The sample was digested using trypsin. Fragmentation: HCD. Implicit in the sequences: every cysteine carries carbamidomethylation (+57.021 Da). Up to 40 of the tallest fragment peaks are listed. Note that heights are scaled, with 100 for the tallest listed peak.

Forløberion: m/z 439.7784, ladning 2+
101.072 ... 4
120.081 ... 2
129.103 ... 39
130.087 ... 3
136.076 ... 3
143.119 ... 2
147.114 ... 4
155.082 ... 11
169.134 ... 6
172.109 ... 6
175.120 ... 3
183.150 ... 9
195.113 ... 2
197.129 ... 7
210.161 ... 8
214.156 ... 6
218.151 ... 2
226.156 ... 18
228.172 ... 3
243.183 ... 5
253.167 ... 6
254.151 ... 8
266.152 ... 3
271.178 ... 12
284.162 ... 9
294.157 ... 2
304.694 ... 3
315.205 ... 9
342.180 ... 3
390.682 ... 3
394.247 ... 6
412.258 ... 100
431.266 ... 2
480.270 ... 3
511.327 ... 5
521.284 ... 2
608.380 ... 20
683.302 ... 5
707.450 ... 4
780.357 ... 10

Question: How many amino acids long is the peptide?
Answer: 8 residues long.

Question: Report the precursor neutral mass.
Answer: With 1.00728 as the proton mass, (m/z − 1.00728) × 2 = 877.542 Da.

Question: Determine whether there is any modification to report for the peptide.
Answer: Yes, as follows: carbamylation on the N-terminus.

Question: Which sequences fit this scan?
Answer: [Carbamyl]-KVPVPAPK - 0.99

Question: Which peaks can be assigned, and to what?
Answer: y_1 (147.114); y_3 (315.205); y_4 (412.258); y_5 (511.327); y_6 (608.380); y_6(2+) (304.694); y_7 (707.450); b_1 (172.109); b_2 (271.178); y_1-18 (129.103); y_1-17 (130.087); y_2-18 (226.156); y_4-18 (394.247); b_2-18 (253.167); b_2-17 (254.151); a_2 (243.183); precursor-17(2+) (431.266); internal VP-28 (169.134); internal VP (197.129); internal PAP (266.152)